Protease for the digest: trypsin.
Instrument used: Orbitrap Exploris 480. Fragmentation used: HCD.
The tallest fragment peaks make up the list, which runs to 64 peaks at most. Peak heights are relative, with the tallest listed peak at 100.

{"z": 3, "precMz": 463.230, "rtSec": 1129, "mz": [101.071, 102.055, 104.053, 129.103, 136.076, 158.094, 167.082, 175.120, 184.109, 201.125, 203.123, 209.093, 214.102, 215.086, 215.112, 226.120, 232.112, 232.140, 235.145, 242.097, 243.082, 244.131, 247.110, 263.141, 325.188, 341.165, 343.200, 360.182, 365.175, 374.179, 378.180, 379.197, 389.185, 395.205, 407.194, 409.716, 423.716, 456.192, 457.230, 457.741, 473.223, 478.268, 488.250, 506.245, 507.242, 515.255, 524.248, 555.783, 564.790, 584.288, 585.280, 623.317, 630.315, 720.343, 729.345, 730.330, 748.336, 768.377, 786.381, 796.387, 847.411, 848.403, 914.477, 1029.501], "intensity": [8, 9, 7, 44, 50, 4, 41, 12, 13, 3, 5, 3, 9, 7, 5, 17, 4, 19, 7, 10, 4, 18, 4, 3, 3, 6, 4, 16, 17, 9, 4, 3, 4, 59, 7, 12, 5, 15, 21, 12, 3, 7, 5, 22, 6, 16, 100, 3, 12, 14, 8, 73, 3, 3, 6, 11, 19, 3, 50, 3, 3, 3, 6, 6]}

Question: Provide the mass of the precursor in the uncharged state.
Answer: That works out to 1386.668 Da: (m/z − 1.00728) × 3.

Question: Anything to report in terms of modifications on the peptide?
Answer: None.

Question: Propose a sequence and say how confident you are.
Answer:
* QMVDKYVEYGR, secure

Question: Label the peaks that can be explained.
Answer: {"a1": 101.071, "immonium E": 102.055, "immonium M": 104.053, "immonium Y": 136.076, "y1-NH3": 158.094, "y1": 175.120, "y2-NH3": 215.112, "a2": 232.112, "y2": 232.140, "int YV-CO": 235.145, "b2-H2O": 242.097, "b2-NH3": 243.082, "int DK": 244.131, "int YV": 263.141, "b3-H2O": 341.165, "int VDK": 343.200, "b6-H2O++": 374.179, "y3-NH3": 378.180, "y3": 395.205, "int DKY": 407.194, "b7-H2O++": 423.716, "b4-H2O": 456.192, "p-H2O+++": 457.230, "y7++": 457.741, "y8++": 515.255, "y4": 524.248, "y9-H2O++": 555.783, "y9++": 564.790, "b5-H2O": 584.288, "y5": 623.317, "y10++": 630.315, "b6-NH3": 748.336, "y6-H2O": 768.377, "y6": 786.381, "b7-NH3": 847.411, "y7": 914.477, "y8": 1029.501}

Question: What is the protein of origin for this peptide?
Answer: DUF2680 domain-containing protein (GFC01_02765, A0A6N7IMM3, Desulfofundulus thermobenzoicus), residues 50 to 60.

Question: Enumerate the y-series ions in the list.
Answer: y1, y2, y3, y4, y5, y6, y7, y8, y9 and y10.